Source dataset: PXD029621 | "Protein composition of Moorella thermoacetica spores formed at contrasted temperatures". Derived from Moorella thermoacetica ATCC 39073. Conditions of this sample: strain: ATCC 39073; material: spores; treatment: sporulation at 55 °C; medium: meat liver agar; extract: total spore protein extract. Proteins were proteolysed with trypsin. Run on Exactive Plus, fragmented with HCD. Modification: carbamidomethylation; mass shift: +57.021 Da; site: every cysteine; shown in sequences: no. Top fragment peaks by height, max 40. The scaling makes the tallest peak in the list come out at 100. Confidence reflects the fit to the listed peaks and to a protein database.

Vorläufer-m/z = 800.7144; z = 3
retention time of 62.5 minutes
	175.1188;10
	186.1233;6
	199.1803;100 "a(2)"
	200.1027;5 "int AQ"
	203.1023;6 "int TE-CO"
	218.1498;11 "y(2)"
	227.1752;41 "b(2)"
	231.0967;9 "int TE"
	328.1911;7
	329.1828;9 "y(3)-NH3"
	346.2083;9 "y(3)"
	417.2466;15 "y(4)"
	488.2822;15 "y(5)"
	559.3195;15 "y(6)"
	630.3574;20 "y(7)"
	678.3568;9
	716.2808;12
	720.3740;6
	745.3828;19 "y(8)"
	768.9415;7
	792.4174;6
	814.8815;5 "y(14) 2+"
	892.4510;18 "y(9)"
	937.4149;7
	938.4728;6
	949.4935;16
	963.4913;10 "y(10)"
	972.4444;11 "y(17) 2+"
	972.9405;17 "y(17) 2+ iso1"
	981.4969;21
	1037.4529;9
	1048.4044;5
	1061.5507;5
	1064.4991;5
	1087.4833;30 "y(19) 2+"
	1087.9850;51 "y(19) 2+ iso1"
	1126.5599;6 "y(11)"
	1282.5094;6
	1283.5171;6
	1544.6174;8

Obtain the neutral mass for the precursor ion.
Neutral mass: 2399.121 Da; formula: (m/z − 1.00728) × 3.

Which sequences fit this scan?
LITEAEDRWCYAFDAAAAQAK
Confidence: 0.99
Alternatives: none close

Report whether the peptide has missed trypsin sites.
1, after R8.

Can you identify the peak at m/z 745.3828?
At m/z 745.3828: y(8), corresponding to the last 8 residues (DAAAAQAK), charge 1+.

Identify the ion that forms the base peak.
mz=199.1803; ion=a(2); description=the first 2 residues (LI), charge 1+, minus CO

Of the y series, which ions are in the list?
y2, y3, y4, y5, y6, y7, y8, y9, y10, y11, y14, y17 and y19.